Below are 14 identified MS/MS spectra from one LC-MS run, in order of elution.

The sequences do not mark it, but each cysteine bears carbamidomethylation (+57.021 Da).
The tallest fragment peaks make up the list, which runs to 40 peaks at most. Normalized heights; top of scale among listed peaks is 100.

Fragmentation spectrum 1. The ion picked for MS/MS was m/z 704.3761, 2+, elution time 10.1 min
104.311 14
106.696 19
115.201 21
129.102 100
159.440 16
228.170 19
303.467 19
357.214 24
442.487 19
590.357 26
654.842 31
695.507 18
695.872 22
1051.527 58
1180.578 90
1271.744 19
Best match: VKEGTTSDTVSKR
Confidence: high, 90%
Other possibilities: none in contention
Marked peaks: 1180.578 y11, 1051.527 y10, 654.842 y12^2, 590.357 y5, 357.214 b3, 695.872 parent-17^2, 228.170 b2

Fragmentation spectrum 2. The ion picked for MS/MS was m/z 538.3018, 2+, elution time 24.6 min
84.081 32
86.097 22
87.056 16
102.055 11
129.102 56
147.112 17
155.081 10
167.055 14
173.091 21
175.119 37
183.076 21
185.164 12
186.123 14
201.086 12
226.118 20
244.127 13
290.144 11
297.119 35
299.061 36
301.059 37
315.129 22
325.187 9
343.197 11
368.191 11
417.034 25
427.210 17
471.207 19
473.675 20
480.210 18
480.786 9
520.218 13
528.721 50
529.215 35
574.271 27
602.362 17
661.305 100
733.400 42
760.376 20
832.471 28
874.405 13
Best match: DKVMGELKR
Confidence: very high, 99%
Other possibilities: none in contention
Marked peaks: 733.400 y6, 175.119 y1, 84.081 imm. K-17, 832.471 y7, 86.097 imm. L/I, 226.118 b2-18, 602.362 y5, 244.127 b2, 102.055 imm. E, 343.197 b3, 480.786 y8^2, 325.187 b3-18
Likely also present: EANVSFHDR (2+), giving 201.086 b2, 290.144 y2, 315.129 b3, 574.271 y4, 661.305 y5, 760.376 y6

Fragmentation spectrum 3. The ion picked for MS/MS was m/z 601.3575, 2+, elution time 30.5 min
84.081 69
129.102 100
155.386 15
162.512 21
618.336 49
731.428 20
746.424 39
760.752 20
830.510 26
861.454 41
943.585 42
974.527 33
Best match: KVIDKGLMAAR
Confidence: high, 90%
Other possibilities: none in contention
Marked peaks: 84.081 imm. K-17, 618.336 y6, 861.454 y8, 746.424 y7, 974.527 y9

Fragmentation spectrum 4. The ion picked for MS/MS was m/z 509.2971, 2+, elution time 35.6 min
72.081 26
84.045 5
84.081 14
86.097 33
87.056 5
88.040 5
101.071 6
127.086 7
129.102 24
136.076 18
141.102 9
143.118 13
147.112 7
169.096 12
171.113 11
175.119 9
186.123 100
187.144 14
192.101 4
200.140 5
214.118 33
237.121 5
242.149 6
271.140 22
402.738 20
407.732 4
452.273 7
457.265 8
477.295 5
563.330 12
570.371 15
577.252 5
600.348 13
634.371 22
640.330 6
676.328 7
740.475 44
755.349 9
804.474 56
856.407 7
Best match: NVGLALM[Oxidation]KR
Confidence: very high, 99%
Other possibilities: none in contention
Marked peaks: 186.123 a2, 804.474 y7, 740.475 y7-64, 86.097 imm. L/I, 214.118 b2, 72.081 imm. V, 634.371 y5, 271.140 b3, 402.738 y7^2, 570.371 y5-64, 84.081 imm. K-17, 143.118 internal GL-28, 563.330 y4, 171.113 internal GL, 175.119 y1, 452.273 y8^2, 242.149 internal GLA, 477.295 parent-64^2, 87.056 a1

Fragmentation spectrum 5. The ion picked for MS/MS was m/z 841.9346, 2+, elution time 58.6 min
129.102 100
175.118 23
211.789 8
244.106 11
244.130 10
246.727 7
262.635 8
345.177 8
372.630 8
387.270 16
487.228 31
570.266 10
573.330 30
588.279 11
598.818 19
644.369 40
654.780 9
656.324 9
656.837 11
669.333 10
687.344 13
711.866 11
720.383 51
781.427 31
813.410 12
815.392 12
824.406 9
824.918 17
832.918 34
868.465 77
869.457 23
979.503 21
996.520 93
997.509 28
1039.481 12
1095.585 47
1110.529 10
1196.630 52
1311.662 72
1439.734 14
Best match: GWKDTVQSHAGEVIR
Confidence: very high, 99%
Other possibilities: none in contention
Marked peaks: 996.520 y9, 868.465 y8, 1311.662 y12, 1196.630 y11, 720.383 y13^2, 1095.585 y10, 644.369 y6, 832.918 parent-18^2, 781.427 y7, 487.228 b4, 573.330 y5, 175.118 y1, 979.503 y9-17, 598.818 y11^2, 387.270 y3, 1439.734 y13, 687.344 b6, 1039.481 b9, 813.410 y14^2, 815.392 b7, 711.866 y13-17^2, 588.279 b5, 244.106 b2, 1110.529 b10, 570.266 b5-18, 669.333 b6-18, 244.130 internal KD, 656.324 y12^2, 345.177 internal KDT

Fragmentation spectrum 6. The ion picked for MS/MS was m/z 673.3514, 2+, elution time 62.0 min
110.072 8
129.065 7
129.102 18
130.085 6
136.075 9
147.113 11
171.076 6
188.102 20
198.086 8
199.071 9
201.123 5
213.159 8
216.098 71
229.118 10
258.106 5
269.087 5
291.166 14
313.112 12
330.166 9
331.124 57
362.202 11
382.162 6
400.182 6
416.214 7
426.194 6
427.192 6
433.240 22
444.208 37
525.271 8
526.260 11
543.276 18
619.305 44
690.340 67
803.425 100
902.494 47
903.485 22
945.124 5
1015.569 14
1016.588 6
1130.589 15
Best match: NTDLVIAGEAAGSK
Confidence: very high, 99%
Other possibilities: none in contention
Marked peaks: 803.425 y9, 216.098 b2, 690.340 y8, 331.124 b3, 902.494 y10, 619.305 y7, 444.208 b4, 433.240 y5, 188.102 a2, 543.276 b5, 129.102 y1-18, 1015.569 y11, 291.166 y3, 313.112 b3-18, 362.202 y4, 147.113 y1, 229.118 internal DL, 199.071 b2-17, 330.166 internal TDL, 525.271 b5-18, 213.159 internal LV, 198.086 b2-18, 416.214 y5-17, 129.065 internal AG, 426.194 b4-18, 130.085 y1-17, 258.106 internal AGE, 201.123 internal DL-28

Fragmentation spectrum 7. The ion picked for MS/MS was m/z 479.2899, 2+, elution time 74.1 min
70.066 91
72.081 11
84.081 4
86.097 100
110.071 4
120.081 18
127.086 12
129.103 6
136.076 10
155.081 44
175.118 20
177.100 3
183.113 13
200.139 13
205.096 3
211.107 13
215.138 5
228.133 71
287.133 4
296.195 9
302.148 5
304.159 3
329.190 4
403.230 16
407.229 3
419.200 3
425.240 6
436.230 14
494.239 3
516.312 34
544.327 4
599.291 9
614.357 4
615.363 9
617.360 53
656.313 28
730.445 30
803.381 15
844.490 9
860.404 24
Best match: LNITIVER
Confidence: very high, 99%
Other possibilities: none in contention
Marked peaks: 86.097 imm. L/I, 228.133 b2, 617.360 y5, 516.312 y4, 730.445 y6, 175.118 y1, 403.230 y3, 211.107 b2-17, 200.139 a2, 72.081 imm. V, 844.490 y7, 425.240 b4-17, 215.138 internal IT, 287.133 y2-17, 304.159 y2

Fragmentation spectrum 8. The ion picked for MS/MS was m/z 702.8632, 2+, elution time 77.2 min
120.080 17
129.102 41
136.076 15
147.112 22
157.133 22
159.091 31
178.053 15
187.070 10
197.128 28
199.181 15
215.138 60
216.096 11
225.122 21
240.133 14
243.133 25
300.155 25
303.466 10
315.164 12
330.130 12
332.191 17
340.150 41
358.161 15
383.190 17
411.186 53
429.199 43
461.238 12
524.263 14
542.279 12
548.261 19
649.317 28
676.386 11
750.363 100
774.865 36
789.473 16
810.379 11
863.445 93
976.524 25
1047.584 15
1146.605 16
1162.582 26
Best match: EIDALLTTSEQGK
Confidence: very high, 99%
Other possibilities: none in contention
Marked peaks: 750.363 y7, 863.445 y8, 215.138 a2, 411.186 b4-18, 429.199 b4, 340.150 b3-18, 129.102 y1-18, 649.317 y6, 1162.582 y11, 300.155 internal IDA, 976.524 y9, 243.133 b2, 147.112 y1, 225.122 b2-18, 548.261 y5, 332.191 y3, 1047.584 y10, 358.161 b3, 524.263 b5-18, 542.279 b5, 461.238 y4, 315.164 y3-17, 187.070 internal DA

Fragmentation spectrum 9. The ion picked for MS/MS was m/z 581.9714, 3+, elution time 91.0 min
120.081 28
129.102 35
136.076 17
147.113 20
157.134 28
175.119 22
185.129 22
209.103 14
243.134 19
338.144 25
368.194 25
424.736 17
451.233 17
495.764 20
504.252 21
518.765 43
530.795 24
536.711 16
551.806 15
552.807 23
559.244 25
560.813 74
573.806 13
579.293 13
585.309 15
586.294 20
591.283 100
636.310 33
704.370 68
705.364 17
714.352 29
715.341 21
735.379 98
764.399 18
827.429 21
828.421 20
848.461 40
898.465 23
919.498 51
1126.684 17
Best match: QLSVGQAENLLSSQNR
Confidence: high, 90%
Other possibilities: none in contention
Marked peaks: 591.283 y5, 704.370 y6, 175.119 y1, 504.252 y4

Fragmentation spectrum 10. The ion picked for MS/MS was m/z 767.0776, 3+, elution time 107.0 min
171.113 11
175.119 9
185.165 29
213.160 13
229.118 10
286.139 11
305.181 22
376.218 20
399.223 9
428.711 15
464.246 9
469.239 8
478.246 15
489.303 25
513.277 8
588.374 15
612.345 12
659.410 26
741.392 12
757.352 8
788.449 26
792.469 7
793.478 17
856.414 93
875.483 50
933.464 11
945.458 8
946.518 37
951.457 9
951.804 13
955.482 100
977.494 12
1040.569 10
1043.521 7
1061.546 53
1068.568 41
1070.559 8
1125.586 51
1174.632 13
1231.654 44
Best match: VRQEVEDVIGLDASEAVLASAK
Confidence: very high, 99%
Other possibilities: none in contention
Marked peaks: 955.482 b8, 856.414 b7, 1061.546 y11, 1125.586 b10, 875.483 y9, 1231.654 y13, 1068.568 b9, 946.518 y10, 185.165 internal VI-28, 659.410 y7, 788.449 y8, 489.303 y5, 305.181 y3, 376.218 y4, 588.374 y6, 428.711 b7^2, 478.246 b8^2, 213.160 internal VI, 1174.632 y12, 741.392 b6, 612.345 b5, 286.139 internal GLD, 171.113 internal IG, 1040.569 a9, 229.118 internal EV, 399.223 internal IGLD, 513.277 b4, 469.239 b8-18^2

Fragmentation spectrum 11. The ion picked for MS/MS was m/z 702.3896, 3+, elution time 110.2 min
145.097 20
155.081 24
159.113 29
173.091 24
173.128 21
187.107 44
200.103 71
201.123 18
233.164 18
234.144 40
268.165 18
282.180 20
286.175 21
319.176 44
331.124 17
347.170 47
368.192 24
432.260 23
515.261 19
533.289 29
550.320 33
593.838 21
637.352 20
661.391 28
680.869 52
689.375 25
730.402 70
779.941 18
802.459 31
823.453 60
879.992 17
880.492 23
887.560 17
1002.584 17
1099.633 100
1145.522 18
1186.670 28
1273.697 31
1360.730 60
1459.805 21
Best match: GAAFISVVSSSPDLLKGIESK
Confidence: very high, 99%
Other possibilities: none in contention
Marked peaks: 1099.633 y10, 200.103 b3, 730.402 y14^2, 1360.730 y13, 823.453 y16^2, 680.869 y13^2, 347.170 b4, 319.176 a4, 187.107 internal SV, 234.144 y2, 550.320 y10^2, 1273.697 y12, 533.289 y5, 159.113 internal SV-28, 1186.670 y11, 661.391 y6, 173.091 y3-18^2, 880.492 y17^2 isotope, 286.175 internal SVV, 173.128 internal IS-28, 593.838 y11^2, 1459.805 y14, 637.352 y12^2, 779.941 y15^2, 201.123 internal IS, 268.165 internal SVV-18, 1002.584 y9, 887.560 y8, 879.992 y17^2

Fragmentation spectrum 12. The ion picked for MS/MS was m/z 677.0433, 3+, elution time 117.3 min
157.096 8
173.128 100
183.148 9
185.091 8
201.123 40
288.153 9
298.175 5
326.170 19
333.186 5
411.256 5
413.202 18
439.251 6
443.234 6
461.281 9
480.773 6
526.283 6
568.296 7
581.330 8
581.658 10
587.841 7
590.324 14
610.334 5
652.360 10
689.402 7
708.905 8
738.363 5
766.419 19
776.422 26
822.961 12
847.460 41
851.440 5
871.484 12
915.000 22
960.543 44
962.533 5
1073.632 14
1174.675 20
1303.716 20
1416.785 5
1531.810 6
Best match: TVSPLDIETIIASVEKTGR
Confidence: very high, 99%
Other possibilities: none in contention
Marked peaks: 173.128 a2, 960.543 y9, 847.460 y8, 201.123 b2, 776.422 y7, 915.000 y17^2, 1174.675 y11, 1303.716 y12, 766.419 y14^2, 326.170 internal PLD, 413.202 internal SPLD, 1073.632 y10, 590.324 y5, 822.961 y15^2, 871.484 y16^2, 652.360 y12^2, 461.281 y4, 288.153 b3, 185.091 internal SP, 157.096 internal SP-28, 708.905 y13^2, 568.296 internal PLDIE, 587.841 y11^2, 439.251 internal PLDI, 480.773 y9^2, 1531.810 y14, 333.186 y3, 610.334 y17^3, 298.175 internal SPL, 1416.785 y13

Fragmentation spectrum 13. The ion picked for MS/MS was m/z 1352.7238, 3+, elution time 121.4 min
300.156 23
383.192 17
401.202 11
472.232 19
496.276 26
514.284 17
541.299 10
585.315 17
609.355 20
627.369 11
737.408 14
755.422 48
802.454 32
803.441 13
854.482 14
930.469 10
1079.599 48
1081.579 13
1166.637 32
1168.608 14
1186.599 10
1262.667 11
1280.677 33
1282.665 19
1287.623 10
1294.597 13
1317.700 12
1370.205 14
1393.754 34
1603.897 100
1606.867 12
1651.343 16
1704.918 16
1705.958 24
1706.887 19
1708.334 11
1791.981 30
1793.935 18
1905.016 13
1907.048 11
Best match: LTLGELQGGSFTITNGGTFGSLLSTPILNSPQVGILGMHK
Confidence: high, 90%
Other possibilities: none in contention
Marked peaks: 1603.897 y15, 1079.599 y10, 755.422 b7, 1393.754 y13, 1280.677 y12, 802.454 y15^2, 1166.637 y11, 1791.981 y17, 496.276 b5-18, 300.156 internal LGE, 609.355 b6-18, 472.232 y4, 1706.887 y34-17^2, 514.284 b5, 585.315 y5, 1704.918 y16, 1651.343 y33^2, 854.482 y8, 737.408 b7-18, 1370.205 y27^2, 1317.700 b13, 401.202 internal TLGE, 627.369 b6, 1262.667 y25^2, 1186.599 b12-18

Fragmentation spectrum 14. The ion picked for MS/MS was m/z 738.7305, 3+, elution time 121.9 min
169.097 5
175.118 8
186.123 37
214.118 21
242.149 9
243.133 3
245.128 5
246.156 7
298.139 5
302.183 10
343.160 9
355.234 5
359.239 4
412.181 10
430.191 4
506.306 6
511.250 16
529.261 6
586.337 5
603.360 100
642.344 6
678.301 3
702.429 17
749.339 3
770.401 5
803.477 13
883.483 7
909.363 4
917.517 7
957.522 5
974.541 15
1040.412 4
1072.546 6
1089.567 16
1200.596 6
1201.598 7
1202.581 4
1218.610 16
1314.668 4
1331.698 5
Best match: NVESVIQLLEDGNTVPFIAR
Confidence: very high, 99%
Other possibilities: none in contention
Marked peaks: 603.360 y5, 186.123 a2, 214.118 b2, 702.429 y6, 1089.567 y10, 511.250 b5-18, 1218.610 y11, 974.541 y9, 803.477 y7, 302.183 y5^2, 412.181 b4-18, 242.149 internal IQ, 343.160 b3, 175.118 y1, 883.483 b8, 1201.598 y11-18 isotope, 917.517 y8, 246.156 y2, 1072.546 y10-17, 506.306 y4, 529.261 b5, 642.344 b6, 1200.596 y11-18, 1331.698 y12, 770.401 b7, 957.522 y9-17, 355.234 internal IQL, 245.128 internal PF, 586.337 y5-17, 430.191 b4, 1314.668 y12-17, 359.239 y3, 243.133 internal LE

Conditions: The sample comes from Bacillus atrophaeus ATCC 9372. Experimental condition: strain: ATCC 9372; material: spores; extract: SDS-PAGE single band, trypsin digest. Digestion of the proteins employed trypsin. Acquired on Q Exactive HF.